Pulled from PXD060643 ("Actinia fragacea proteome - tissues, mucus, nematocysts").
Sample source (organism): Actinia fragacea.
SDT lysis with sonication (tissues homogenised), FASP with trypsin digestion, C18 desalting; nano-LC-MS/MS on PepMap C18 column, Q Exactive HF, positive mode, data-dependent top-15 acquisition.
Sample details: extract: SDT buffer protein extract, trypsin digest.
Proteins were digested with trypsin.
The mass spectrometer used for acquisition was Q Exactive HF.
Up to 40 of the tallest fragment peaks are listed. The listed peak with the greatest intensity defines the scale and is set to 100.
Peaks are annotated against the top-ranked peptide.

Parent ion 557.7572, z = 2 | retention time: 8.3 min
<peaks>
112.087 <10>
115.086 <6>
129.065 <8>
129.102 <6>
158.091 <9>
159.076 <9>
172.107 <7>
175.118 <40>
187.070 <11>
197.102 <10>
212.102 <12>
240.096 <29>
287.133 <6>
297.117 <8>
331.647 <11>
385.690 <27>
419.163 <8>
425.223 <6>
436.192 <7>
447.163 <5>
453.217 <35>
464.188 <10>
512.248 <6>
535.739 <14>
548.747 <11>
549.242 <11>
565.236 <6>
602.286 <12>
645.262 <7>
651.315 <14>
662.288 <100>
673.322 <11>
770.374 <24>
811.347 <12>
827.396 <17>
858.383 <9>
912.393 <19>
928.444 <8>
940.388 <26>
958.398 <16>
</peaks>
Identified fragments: 112.087 imm. R-NH3 | 158.091 y1-NH3 | 175.118 y1 | 212.102 a2 | 240.096 b2 | 287.133 y2-NH3 | 297.117 b3 | 331.647 y5(2+) | 425.223 a4 | 436.192 b4-NH3 | 447.163 y3-NH3 | 453.217 b4 | 464.188 y3 | 548.747 p-H2O(2+) | 549.242 p-NH3(2+) | 565.236 y4 | 645.262 y5-NH3 | 651.315 b6 | 662.288 y5 | 811.347 b7 | 858.383 y7-NH3 | 912.393 a8 | 940.388 b8
Peptide: (pyro)-QQGRPTC(cam)ER - 0.99
PTMs: cyclisation to pyroglutamate on the N-terminus and carbamidomethylation on C7
Molecular formula: C43H71N17O16S
Calculated mass: 1113.4985 Da
Share of listed intensity explained: 67%
Protein match: Equistatin (LOC116298417, A0A6P8I4D9)
Residues: 141-149
Stretches of unproven order: Q1-Q2